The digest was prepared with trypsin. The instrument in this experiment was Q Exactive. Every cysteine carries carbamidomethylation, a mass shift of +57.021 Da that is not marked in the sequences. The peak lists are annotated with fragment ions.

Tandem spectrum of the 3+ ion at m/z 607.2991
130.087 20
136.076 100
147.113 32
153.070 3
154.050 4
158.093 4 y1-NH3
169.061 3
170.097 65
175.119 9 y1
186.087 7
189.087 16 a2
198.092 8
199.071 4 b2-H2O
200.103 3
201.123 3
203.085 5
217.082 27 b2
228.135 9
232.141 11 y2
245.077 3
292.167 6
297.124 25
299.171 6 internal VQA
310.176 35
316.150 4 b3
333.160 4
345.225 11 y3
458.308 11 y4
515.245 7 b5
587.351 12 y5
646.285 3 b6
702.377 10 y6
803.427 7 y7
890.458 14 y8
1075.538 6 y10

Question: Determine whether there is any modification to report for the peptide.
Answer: No, there is none to report.

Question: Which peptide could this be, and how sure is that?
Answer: SEVQAMVGQSTDELLGR
Match confidence: secure

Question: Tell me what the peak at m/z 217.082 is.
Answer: Ion: b2. m/z: 217.082. Corresponds to the first 2 residues (SE), charge 1+.

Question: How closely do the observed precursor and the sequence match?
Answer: We calculate m/z 607.3000, so the error is -1.5 ppm.

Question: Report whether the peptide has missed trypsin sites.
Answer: Missed sites: 0.